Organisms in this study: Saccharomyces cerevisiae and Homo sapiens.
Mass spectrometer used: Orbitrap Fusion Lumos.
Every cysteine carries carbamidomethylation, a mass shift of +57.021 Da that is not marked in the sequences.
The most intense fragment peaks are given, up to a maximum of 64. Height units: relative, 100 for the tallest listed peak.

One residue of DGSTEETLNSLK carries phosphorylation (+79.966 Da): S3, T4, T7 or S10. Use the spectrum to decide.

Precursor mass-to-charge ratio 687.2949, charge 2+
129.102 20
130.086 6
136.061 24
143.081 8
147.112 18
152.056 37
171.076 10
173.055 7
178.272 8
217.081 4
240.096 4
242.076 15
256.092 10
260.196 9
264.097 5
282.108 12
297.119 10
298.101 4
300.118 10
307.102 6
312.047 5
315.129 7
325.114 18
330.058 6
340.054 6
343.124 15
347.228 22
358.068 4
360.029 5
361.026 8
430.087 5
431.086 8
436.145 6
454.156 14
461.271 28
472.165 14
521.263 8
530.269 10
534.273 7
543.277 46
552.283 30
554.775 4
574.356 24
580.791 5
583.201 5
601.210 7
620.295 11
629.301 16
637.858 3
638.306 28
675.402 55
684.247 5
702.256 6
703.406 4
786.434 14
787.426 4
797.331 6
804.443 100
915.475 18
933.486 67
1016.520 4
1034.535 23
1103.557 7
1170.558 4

The site is S3: DGS[+79.9663]TEETLNSLK. A fit to b3 at 340.054 and y9 at 1034.535 is obtained with S3 and not with T4. y6 at 675.402, y7 at 804.443 and y8 at 933.486 can be matched with the modification on S3, but not with it on T7. y6 at 675.402, y7 at 804.443 and y8 at 933.486 will fit S3 but will not fit S10.

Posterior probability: 99%
What each peak is: y1 147.112, y2 260.196, y3 347.228, y4 461.271, y5 574.356, y6 675.402, y7 804.443, y8 933.486, y9 1034.535, b2 173.055, b3 340.054, y1-H2O 129.102, y1-NH3 130.086, y7-H2O 786.434, y8-H2O 915.475, y9-H2O 1016.520, y10-H3PO4 1103.557, y10-H3PO4++ 552.283, y11-H3PO4++ 580.791, b3-H3PO4 242.076, b4-H3PO4 343.124, b5-H3PO4 472.165, b6-H3PO4 601.210, b7-H3PO4 702.256, parent-H3PO4++ 638.306, y7-H2O M+1 787.426